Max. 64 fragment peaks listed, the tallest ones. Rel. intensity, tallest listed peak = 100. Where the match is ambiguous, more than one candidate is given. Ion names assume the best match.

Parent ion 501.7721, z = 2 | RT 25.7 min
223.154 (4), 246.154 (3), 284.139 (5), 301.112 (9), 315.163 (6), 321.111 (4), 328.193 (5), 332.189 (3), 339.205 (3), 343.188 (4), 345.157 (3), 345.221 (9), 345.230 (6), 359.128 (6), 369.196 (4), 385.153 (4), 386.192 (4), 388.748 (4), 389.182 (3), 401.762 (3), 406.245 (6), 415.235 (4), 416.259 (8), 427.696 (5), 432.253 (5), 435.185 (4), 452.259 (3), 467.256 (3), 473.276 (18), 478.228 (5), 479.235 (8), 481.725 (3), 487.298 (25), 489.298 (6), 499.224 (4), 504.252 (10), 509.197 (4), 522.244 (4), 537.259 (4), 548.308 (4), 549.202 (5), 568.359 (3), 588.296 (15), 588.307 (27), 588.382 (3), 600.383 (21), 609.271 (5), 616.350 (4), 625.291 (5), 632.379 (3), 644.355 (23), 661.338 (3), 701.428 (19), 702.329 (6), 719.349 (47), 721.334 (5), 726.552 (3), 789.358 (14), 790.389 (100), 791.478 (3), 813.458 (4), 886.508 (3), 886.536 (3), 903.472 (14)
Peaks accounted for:
- 246.154: y(2)
- 473.276: y(4)
- 588.307: y(5)
- 719.349: y(6)
- 790.389: y(7)
- 903.472: y(8)
- 415.235: b(4)
- 702.329: y(6)-NH3
First choice: VLAMDVQAR
Match confidence: near certain
Also possible: none
Modifications: none
Monoisotopic mass: 1001.5328 Da
Precursor mass error: -3.1 ppm
Share of listed intensity explained: 39%
Bond coverage: 6 of 8
Protein match: DUF2490 domain-containing protein (CCNA_01347, A0A0H3C723)
Location: 61-69
Order taken from the database: V6-Q7, A8-R9

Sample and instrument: The analysed material came from Caulobacter vibrioides NA1000. Sample conditions: strain: NA1000; medium: PYE. Peptides were generated by digestion with trypsin. Measurements were performed with timsTOF Pro as the instrument.